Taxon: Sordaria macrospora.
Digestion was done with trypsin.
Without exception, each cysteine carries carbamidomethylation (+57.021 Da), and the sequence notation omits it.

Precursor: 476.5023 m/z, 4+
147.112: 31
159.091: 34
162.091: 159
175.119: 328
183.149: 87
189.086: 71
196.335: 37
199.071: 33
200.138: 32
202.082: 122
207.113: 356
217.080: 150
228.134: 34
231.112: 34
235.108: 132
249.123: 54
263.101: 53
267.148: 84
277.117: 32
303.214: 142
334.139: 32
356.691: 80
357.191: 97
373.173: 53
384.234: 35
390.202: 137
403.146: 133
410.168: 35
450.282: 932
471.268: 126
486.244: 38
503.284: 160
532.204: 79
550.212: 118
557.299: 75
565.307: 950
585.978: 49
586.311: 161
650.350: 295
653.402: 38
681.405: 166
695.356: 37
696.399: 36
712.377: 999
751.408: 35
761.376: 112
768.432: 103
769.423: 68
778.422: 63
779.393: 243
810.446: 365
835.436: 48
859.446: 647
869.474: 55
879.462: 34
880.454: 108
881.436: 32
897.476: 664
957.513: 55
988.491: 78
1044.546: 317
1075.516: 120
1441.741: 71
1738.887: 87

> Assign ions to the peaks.
175.119 -> y1, 303.214 -> y2, 450.282 -> y3, 565.307 -> y4, 712.377 -> y5, 356.691 -> y5(2+), 859.446 -> y6, 988.491 -> y7, 1075.516 -> y8, 585.978 -> y14(3+), 235.108 -> b2, 1044.546 -> b9, 695.356 -> y5-NH3, 1738.887 -> y14-NH3, 207.113 -> a2, 200.138 -> int. NL-CO, 202.082 -> int. SN, 228.134 -> int. NL, 249.123 -> int. EF-CO, 263.101 -> int. FD, 277.117 -> int. EF, 384.234 -> int. NLR, 410.168 -> int. FFD, 471.268 -> int. SNLR

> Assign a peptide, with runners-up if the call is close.
FSNLRPLSEFFDFKR
Conf.: near certain, 99%
Alternatives: n/a
Looks chimeric with: SEADFVEFLNEK [z=3] - 147.112 -> y1, 217.080 -> b2, 403.146 -> b4, 503.284 -> y4, 550.212 -> b5, 650.350 -> y5, 779.393 -> y6